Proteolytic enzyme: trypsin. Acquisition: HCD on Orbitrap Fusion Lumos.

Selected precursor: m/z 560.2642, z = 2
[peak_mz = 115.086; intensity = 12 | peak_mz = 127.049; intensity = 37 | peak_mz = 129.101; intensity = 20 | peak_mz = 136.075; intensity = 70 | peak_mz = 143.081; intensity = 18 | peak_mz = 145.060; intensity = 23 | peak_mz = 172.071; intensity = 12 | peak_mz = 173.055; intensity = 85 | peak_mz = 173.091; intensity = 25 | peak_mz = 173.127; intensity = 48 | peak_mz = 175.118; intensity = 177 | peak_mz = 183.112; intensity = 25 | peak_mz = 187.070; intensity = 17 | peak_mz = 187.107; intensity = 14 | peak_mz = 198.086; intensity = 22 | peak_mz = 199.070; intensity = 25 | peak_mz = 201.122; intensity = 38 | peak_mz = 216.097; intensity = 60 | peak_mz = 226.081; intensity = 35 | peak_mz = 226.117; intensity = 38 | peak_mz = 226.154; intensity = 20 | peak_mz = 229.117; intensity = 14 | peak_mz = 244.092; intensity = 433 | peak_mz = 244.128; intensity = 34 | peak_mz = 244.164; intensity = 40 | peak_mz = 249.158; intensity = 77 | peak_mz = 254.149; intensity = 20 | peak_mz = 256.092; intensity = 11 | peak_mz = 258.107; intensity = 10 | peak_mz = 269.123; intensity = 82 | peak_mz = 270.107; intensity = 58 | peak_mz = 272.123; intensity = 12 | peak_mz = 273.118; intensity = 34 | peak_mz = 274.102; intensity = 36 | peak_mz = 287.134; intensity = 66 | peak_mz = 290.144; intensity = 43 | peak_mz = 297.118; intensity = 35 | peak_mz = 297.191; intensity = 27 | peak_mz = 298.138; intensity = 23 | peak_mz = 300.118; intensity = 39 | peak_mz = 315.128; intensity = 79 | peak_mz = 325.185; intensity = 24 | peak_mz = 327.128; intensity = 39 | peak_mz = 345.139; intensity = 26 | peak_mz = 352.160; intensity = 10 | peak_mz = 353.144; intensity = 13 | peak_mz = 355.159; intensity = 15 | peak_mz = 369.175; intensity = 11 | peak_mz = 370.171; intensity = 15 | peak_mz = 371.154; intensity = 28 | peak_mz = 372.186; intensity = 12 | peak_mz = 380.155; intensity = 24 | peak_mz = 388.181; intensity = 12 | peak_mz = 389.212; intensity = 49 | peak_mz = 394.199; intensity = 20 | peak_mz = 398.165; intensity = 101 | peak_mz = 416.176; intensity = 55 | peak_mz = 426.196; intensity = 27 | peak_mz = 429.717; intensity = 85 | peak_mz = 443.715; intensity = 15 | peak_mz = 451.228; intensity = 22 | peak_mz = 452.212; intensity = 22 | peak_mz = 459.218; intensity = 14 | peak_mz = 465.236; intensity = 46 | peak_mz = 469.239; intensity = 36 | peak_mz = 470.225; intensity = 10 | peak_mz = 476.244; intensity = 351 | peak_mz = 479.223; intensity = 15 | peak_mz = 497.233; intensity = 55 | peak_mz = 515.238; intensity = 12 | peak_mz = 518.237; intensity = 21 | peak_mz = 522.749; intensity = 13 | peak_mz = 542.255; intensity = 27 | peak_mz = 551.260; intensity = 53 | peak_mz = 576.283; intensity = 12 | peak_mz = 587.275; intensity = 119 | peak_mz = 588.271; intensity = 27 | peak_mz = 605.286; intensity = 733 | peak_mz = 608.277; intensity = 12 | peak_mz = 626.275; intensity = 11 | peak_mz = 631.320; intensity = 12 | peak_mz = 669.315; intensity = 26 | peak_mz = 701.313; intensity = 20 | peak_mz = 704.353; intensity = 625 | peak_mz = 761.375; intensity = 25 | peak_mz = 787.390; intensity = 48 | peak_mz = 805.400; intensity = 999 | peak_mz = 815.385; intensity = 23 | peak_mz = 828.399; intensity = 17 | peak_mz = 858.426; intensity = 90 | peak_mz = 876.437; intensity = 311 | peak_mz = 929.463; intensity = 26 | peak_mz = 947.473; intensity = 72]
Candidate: GDAATVESVDR, secure
Mods: none
Formula: C44H74N14O20
Precursor mass error: -5.8 ppm
Share of listed intensity explained: 81%
Backbone bonds with an ion: 9 of 10
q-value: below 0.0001
Peak assignments: 115.086 int. AA-CO | 143.081 int. AA | 145.060 a2 | 173.055 b2 | 173.091 int. AT | 173.127 int. TV-CO | 175.118 y1 | 183.112 int. TV-H2O | 187.070 int. DA | 187.107 int. SV | 201.122 int. TV | 216.097 a3 | 226.081 b3-H2O | 226.117 int. AAT-H2O | 229.117 int. VE | 244.092 b3 | 244.128 int. AAT | 258.107 int. DAA | 273.118 y2-NH3 | 287.134 a4 | 290.144 y2 | 297.118 b4-H2O | 315.128 b4 | 372.186 y3-NH3 | 388.181 a5 | 389.212 y3 | 394.199 y7-H2O^2 | 398.165 b5-H2O | 416.176 b5 | 429.717 y8-H2O^2 | 459.218 y4-NH3 | 465.236 y9-H2O^2 | 476.244 y4 | 497.233 b6-H2O | 522.749 y10-H2O^2 | 551.260 precursor-H2O^2 | 587.275 y5-H2O | 605.286 y5 | 626.275 b7-H2O | 704.353 y6 | 787.390 y7-H2O | 805.400 y7 | 858.426 y8-H2O | 876.437 y8 | 929.463 y9-H2O | 947.473 y9